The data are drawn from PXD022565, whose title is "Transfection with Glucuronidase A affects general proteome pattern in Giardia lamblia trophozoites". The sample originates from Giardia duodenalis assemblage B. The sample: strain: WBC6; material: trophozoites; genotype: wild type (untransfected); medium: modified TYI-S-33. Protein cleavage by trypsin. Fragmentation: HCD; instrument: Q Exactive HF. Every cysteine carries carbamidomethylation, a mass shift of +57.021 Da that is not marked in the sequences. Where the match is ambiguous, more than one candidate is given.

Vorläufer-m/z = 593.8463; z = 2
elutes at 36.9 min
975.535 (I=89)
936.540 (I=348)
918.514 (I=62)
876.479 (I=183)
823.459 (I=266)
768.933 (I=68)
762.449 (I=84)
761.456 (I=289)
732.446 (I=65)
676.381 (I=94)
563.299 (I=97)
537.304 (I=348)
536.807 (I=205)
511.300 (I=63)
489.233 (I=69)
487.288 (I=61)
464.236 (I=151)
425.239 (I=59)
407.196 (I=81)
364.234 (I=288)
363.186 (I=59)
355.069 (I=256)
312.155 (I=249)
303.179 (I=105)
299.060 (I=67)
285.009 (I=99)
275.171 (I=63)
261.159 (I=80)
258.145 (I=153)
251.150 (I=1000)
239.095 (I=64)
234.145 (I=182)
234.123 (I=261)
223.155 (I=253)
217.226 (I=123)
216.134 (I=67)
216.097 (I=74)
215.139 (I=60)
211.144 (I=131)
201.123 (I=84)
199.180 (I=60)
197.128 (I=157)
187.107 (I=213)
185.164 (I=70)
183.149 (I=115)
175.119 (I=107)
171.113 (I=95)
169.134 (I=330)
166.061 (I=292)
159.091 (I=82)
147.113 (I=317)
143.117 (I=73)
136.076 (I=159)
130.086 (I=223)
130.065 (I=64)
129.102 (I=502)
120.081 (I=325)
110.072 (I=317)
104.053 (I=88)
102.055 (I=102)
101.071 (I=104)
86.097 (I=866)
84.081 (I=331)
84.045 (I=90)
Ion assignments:
147.113 → y1 +K
234.145 → y2 +S
363.186 → y3 +E
464.236 → y4 +T
563.299 → y5 +V
676.381 → y6 +I
823.459 → y7 +F
936.540 → y8 +L
537.304 → y9++ +H
251.150 → b2 +LH
364.234 → b3 +L
511.300 → b4 +F
129.102 → y1-H2O
130.086 → y1-NH3
216.134 → y2-H2O
918.514 → y8-H2O
223.155 → a2
201.123 → int. VT
261.159 → int. LF
84.045 → E-H2O immonium
84.081 → K-NH3 immonium
86.097 → L/I immonium
102.055 → E immonium
110.072 → H immonium
120.081 → F immonium
Interpretation: LHLFIVTESK
How sure: confident
Calculated monoisotopic mass: 1185.6758 Da
Mass error: +1.9 ppm
Protein: Protein disulfide isomerase PDI1 (QR46_3714, A0A132NQF6)
Position in protein: 147-156
Order taken from the database: none